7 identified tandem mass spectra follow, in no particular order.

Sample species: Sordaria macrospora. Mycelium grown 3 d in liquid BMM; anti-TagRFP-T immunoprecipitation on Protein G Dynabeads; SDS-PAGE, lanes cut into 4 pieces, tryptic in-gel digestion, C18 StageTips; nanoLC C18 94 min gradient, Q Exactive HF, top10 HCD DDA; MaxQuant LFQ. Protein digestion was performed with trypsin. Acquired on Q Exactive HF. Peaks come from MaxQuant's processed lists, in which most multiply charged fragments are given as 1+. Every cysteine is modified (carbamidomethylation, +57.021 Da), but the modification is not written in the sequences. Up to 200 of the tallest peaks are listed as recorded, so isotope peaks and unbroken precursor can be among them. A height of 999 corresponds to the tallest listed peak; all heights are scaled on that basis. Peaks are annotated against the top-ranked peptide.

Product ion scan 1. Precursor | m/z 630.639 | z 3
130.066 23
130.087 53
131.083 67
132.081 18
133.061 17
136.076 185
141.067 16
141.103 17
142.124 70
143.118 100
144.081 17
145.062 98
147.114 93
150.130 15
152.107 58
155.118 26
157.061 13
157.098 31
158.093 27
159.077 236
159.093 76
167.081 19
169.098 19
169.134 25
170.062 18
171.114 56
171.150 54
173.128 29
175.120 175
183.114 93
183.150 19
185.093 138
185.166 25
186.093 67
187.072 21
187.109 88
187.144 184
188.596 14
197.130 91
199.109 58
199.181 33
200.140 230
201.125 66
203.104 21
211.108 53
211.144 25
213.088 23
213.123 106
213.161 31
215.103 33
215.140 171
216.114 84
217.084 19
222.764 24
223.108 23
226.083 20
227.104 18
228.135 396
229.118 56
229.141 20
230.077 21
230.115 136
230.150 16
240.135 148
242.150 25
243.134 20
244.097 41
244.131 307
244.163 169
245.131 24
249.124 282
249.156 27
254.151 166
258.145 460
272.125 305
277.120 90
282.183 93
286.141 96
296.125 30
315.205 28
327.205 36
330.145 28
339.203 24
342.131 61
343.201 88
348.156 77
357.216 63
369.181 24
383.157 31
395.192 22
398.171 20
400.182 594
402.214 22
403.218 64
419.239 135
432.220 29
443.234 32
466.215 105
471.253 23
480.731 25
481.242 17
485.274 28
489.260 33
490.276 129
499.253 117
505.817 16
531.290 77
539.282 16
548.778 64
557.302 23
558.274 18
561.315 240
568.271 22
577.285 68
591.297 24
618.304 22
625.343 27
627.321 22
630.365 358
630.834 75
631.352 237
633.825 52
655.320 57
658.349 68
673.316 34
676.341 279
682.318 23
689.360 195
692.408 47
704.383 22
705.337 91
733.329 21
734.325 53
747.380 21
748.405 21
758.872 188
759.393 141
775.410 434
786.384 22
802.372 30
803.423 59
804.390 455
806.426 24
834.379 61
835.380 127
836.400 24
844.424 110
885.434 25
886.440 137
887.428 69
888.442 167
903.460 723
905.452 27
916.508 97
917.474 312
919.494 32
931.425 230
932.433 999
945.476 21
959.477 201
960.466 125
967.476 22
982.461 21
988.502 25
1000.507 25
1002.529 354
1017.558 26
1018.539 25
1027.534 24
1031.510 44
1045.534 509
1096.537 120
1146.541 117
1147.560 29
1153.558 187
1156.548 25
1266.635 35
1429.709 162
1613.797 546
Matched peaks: 175.120 y1 +R | 432.220 y3 +QE | 531.290 y4 +V | 759.393 y6 +EV | 888.442 y7 +E | 959.477 y8 +A | 1096.537 y9 +H | 548.778 y9++ | 1153.558 y10 +G | 577.285 y10++ | 1266.635 y11 +L | 633.825 y11++ | 1429.709 y12 +Y | 758.872 y13++ +S | 1613.797 y14 +P | 277.120 b2 +FE | 931.425 b8 | 466.215 b8++ | 158.093 y1-NH3 | 568.271 y10-H2O++ | 249.124 a2 | 327.205 internal VVQ | 330.145 internal PSY-H2O | 348.156 internal PSY | 655.320 internal PSYLGH | 136.076 imm Y
Peptide: FEPSYLGHAEEVVQER (confidence 99%)
PTMs: none
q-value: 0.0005

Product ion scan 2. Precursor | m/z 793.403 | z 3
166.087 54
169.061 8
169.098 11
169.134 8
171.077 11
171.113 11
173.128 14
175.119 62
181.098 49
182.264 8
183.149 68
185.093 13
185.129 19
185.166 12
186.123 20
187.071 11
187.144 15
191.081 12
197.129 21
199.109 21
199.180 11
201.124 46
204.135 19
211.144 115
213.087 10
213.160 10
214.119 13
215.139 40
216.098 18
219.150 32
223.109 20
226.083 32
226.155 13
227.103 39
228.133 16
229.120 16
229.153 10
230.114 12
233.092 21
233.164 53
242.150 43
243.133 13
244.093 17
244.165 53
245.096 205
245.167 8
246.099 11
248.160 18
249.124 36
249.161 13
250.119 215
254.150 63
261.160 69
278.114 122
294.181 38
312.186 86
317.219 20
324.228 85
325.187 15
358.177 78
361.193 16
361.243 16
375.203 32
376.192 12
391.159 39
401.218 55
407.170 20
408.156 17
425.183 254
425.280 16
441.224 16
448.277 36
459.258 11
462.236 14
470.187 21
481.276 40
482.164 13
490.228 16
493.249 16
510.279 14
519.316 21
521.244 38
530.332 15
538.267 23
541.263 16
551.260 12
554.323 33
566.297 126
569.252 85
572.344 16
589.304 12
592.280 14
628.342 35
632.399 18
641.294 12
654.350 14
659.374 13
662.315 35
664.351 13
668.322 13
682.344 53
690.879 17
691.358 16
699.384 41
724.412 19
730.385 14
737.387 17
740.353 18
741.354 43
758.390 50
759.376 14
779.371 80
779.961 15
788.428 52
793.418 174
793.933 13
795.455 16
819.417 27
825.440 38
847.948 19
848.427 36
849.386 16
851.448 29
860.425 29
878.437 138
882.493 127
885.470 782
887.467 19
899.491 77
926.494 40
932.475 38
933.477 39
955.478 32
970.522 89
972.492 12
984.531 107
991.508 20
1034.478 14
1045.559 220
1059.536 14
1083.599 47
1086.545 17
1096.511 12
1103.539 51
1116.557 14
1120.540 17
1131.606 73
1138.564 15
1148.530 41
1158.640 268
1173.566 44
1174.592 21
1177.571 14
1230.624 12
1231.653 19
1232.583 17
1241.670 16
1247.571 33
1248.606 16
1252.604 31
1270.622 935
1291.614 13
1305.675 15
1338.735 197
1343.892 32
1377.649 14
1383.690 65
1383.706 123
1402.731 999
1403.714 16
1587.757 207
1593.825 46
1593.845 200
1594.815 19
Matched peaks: 204.135 y2 +GK | 317.219 y3 +L | 530.332 y5 +NV | 659.374 y6 +E | 788.428 y7 +E | 885.470 y8 +P | 984.531 y9 +V | 1131.606 y10 +F | 566.297 y10++ | 737.387 y13++ +ENV | 1034.478 b10 | 1148.530 b11 +N | 1247.571 b12 +V | 186.123 y2-H2O | 664.351 y12-NH3++ | 851.448 y15-H2O++ | 972.492 y17-H2O++ | 641.294 b7-H2O | 740.353 b8-H2O | 741.354 b8-NH3 | 1377.649 b13-NH3
Peptide: GSNTGELVFENVFVPEENVLGK (confidence 90%)
PTMs: none
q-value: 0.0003

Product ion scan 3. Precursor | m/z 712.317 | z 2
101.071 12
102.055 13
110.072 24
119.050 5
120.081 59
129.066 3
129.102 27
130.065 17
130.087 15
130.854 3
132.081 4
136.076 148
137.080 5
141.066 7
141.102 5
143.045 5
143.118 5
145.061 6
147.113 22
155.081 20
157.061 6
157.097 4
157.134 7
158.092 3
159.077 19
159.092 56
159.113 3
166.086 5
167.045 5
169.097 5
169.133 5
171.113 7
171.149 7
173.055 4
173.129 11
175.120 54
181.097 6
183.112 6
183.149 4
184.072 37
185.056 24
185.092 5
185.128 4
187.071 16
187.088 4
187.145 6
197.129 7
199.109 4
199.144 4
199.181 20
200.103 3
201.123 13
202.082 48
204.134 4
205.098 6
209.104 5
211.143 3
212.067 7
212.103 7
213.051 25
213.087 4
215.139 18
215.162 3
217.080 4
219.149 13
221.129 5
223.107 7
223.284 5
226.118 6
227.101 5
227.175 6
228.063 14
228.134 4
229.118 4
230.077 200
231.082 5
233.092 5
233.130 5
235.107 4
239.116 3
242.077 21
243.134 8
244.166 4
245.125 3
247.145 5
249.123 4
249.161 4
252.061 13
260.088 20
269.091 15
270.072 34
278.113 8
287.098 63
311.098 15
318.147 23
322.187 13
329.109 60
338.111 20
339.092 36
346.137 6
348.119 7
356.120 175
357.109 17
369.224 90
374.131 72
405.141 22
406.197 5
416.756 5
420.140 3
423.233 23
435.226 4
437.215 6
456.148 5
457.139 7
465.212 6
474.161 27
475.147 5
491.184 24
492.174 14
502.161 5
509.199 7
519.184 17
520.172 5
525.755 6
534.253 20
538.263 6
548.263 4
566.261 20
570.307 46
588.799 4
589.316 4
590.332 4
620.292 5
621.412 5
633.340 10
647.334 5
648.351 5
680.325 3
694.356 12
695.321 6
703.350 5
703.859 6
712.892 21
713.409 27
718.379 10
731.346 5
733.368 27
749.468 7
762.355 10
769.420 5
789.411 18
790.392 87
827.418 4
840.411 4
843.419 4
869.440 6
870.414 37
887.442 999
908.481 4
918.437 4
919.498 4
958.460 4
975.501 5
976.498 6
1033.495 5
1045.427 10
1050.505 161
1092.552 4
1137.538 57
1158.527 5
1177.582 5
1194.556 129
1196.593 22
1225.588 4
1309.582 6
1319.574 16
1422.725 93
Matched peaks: 175.120 y1 +R | 322.187 y2 +F | 423.233 y3 +T | 570.307 y4 +F | 733.368 y5 +Y | 790.392 y6 +G | 887.442 y7 +P | 1050.505 y8 +Y | 525.755 y8++ | 1137.538 y9 +S | 1194.556 y10 +G | 1309.582 y11 +D | 230.077 b2 +ND | 287.098 b3 +G | 374.131 b4 +S | 158.092 y1-NH3 | 869.440 y7-H2O | 870.414 y7-NH3 | 212.067 b2-H2O | 213.051 b2-NH3 | 269.091 b3-H2O | 270.072 b3-NH3 | 356.120 b4-H2O | 357.109 b4-NH3 | 519.184 b5-H2O | 520.172 b5-NH3 | 202.082 a2 | 346.137 a4 | 145.061 internal GS | 155.081 internal PG | 173.055 internal DG | 221.129 internal FT-CO | 242.077 internal DGS-H2O | 249.123 internal FT | 260.088 internal DGS | 318.147 internal YPG | 465.212 internal PGYF | 566.261 internal PGYFT | 120.081 imm F | 136.076 imm Y | 137.080 imm Y iso1 | 231.082 b2 iso1
Peptide: NDGSYPGYFTFR (confidence 99%)
PTMs: none
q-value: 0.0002

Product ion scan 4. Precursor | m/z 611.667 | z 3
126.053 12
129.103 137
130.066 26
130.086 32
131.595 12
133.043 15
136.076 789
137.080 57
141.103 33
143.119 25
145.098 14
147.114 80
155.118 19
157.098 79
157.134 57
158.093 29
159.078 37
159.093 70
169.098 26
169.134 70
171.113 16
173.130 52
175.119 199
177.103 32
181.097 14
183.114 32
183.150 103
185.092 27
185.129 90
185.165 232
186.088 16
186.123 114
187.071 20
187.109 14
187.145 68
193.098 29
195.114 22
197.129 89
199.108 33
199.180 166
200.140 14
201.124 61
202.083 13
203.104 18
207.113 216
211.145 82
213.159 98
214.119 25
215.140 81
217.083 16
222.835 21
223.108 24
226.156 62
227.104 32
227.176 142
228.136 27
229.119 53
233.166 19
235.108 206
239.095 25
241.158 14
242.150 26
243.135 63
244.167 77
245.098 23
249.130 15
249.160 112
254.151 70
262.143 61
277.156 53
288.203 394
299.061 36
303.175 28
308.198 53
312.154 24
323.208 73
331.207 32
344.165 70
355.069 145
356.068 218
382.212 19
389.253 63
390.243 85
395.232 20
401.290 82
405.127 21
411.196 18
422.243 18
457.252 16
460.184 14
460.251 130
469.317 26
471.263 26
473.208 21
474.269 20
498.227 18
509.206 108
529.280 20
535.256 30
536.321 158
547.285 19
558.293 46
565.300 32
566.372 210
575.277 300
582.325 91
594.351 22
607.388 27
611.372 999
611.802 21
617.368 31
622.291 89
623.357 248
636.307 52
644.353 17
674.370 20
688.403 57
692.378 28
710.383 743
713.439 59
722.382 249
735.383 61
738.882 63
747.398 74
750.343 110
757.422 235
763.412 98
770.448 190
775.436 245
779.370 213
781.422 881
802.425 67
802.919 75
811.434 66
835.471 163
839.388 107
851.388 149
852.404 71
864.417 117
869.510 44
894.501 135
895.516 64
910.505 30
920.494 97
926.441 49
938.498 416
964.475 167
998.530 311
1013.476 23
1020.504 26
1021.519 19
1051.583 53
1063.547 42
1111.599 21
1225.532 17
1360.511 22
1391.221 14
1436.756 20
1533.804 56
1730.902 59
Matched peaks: 147.114 y1 +K | 262.143 y2 +D | 535.256 y4 +CL | 636.307 y5 +T | 750.343 y6 +N | 851.388 y7 +T | 964.475 y8 +L | 1063.547 y9 +V | 1436.756 y12 +PLY | 1533.804 y13 +P | 213.159 b2 +LV | 607.388 b6 | 770.448 b7 +Y | 869.510 b8 +V | 129.103 y1-H2O | 130.086 y1-NH3 | 185.165 a2 | 133.043 imm C(cam) | 136.076 imm Y | 137.080 imm Y iso1
Peptide: LVSPPLYVLTNTCLDK (confidence 99%)
PTMs: only the fixed ones
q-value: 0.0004
Likely interfering peptide: KVEFLASYLASSFTLR, 3+, precursor 611.34. Ions: 175.119 y1 | 288.203 y2 | 389.253 y3 | 536.321 y4 | 617.368 b5 | 623.357 y5 | 688.403 b6 | 710.383 y6 | 775.436 b7 | 781.422 y7 | 894.501 y8 | 938.498 b8 | 1051.583 b9

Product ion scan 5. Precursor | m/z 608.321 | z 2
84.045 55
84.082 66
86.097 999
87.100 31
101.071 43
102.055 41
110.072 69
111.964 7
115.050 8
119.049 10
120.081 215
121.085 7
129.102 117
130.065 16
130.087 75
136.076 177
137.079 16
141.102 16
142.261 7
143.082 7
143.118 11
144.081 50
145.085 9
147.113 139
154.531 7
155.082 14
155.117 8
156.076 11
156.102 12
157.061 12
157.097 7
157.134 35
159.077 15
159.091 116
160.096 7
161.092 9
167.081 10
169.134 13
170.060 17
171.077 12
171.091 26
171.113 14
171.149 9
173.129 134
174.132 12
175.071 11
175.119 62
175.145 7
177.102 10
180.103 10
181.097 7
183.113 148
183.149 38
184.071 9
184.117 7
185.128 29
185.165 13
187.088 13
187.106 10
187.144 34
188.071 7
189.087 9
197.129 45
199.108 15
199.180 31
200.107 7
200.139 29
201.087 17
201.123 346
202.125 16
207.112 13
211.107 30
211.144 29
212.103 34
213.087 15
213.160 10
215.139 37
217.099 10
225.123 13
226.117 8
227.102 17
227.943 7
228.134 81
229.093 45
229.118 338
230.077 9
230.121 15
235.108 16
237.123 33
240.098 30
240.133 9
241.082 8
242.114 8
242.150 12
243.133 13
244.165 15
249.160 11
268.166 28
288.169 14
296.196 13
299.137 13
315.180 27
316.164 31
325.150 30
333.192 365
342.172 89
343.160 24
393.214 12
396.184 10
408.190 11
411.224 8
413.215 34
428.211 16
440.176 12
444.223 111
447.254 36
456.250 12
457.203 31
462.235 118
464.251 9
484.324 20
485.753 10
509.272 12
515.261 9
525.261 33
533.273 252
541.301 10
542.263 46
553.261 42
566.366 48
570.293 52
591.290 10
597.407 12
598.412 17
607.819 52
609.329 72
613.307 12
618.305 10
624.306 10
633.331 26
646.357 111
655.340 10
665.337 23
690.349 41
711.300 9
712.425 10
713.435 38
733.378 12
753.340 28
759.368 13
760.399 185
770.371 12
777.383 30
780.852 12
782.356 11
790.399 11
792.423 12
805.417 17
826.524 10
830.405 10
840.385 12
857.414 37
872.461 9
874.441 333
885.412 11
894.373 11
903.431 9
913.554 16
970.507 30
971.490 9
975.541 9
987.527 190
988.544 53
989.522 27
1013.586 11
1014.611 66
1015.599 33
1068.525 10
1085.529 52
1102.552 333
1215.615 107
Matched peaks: 147.113 y1 +K | 333.192 y2 +W | 462.235 y3 +E | 533.273 y4 +A | 646.357 y5 +L | 760.399 y6 +N | 874.441 y7 +N | 987.527 y8 +L | 1102.552 y9 +D | 229.118 b2 +ID | 456.250 b4 +LN | 570.293 b5 +N | 129.102 y1-H2O | 130.087 y1-NH3 | 315.180 y2-H2O | 316.164 y2-NH3 | 444.223 y3-H2O | 515.261 y4-H2O | 857.414 y7-NH3 | 970.507 y8-NH3 | 485.753 y8-NH3++ | 1085.529 y9-NH3 | 211.107 b2-H2O | 553.261 b5-NH3 | 201.123 a2 | 157.134 internal LA-CO | 185.128 internal LA | 200.139 internal LN-CO | 201.087 internal AE | 228.134 internal LN | 229.093 internal NN | 343.160 internal DLN | 413.215 internal NNLA | 428.211 internal NLAE | 457.203 internal DLNN | 84.045 imm E-H2O | 84.082 imm K-NH3 | 86.097 imm L/I | 102.055 imm E | 159.091 imm W | 87.100 imm L/I iso1 | 160.096 imm W iso1 | 202.125 a2 iso1 | 230.121 b2 iso1
Peptide: IDLNNLAEWK (confidence 99%)
PTMs: none
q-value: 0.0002

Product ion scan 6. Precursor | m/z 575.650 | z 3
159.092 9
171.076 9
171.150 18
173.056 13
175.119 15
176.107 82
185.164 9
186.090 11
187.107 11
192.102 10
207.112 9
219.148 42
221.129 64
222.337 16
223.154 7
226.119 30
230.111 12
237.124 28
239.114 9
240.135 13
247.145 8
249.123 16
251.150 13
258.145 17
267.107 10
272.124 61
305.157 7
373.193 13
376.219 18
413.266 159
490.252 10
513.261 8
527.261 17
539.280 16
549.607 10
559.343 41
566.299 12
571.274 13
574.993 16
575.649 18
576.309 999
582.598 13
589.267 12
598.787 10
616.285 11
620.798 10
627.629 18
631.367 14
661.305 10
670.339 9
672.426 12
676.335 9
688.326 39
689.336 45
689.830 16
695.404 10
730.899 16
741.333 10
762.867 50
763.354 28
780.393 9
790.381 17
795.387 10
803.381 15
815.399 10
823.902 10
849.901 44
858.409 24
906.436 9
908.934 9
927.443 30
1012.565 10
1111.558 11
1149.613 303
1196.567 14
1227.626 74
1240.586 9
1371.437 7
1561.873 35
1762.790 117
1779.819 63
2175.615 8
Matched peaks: 559.343 y5 | 672.426 y6 +L | 631.367 y11++ | 695.404 y12++ +Q | 1561.873 y14 +TA | 815.399 b7 | 527.261 b9++ +TH | 237.124 a2 | 575.649 parent+++
Peptide: YTAQHITTHLPTTLK (confidence 90%)
PTMs: none
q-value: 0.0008

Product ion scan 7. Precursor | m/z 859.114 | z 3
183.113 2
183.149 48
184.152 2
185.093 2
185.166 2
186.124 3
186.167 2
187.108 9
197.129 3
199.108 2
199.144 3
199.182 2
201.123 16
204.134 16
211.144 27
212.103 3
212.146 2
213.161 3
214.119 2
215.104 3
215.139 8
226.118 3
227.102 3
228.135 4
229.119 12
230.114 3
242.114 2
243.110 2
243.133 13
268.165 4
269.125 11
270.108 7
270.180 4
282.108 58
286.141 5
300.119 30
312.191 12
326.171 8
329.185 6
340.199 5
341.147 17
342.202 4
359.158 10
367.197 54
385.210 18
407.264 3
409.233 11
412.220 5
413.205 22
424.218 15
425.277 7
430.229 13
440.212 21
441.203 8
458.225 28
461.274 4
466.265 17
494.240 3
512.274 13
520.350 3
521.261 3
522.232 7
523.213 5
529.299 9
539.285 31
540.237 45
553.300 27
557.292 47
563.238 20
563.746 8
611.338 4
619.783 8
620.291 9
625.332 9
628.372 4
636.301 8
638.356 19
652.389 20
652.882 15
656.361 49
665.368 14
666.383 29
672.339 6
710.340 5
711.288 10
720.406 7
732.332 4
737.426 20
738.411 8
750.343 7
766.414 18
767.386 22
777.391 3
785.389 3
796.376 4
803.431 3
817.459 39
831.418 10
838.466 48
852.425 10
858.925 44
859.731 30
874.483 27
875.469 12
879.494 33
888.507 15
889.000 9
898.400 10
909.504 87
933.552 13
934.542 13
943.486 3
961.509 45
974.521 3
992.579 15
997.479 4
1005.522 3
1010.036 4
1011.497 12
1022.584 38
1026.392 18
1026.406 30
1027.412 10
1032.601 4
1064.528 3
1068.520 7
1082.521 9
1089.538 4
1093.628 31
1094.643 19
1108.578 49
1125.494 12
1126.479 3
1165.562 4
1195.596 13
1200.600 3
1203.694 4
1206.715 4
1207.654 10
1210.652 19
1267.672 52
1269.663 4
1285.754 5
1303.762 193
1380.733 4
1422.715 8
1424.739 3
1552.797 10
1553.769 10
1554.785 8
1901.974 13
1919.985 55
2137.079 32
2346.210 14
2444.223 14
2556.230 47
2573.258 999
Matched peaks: 204.134 y2 +GK | 367.197 y3 +Y | 466.265 y4 +V | 553.300 y5 +S | 666.383 y6 +L | 737.426 y7 +A | 838.466 y8 +T | 909.504 y9 +A | 1022.584 y10 +I | 1210.652 y12 +GM | 1267.672 y13 +G | 1552.797 y16 +GDI | 1919.985 y20 | 1010.036 y21++ +V | 359.158 b4 | 458.225 b5 +V | 557.292 b6 +V | 656.361 b7 +V | 1195.596 b13 | 1422.715 b16 +IGG | 1553.769 b17 +M | 186.124 y2-H2O | 187.108 y2-NH3 | 625.332 y13-H2O++ | 1901.974 y20-H2O | 270.108 b3-H2O | 341.147 b4-H2O | 440.212 b5-H2O | 539.285 b6-H2O | 638.356 b7-H2O | 430.229 a5 | 529.299 a6 | 212.103 internal GTA-H2O | 228.135 internal IGG | 230.114 internal GTA | 269.125 internal PGN | 270.180 internal AVV | 286.141 internal GDI | 329.185 internal GTAV | 385.210 internal VGDI | 540.237 internal PGNVGD | 1554.785 b17 iso1
Peptide: EGTAVVVPGNVGDIGGMIATALSVYGK (confidence 90%)
PTMs: none
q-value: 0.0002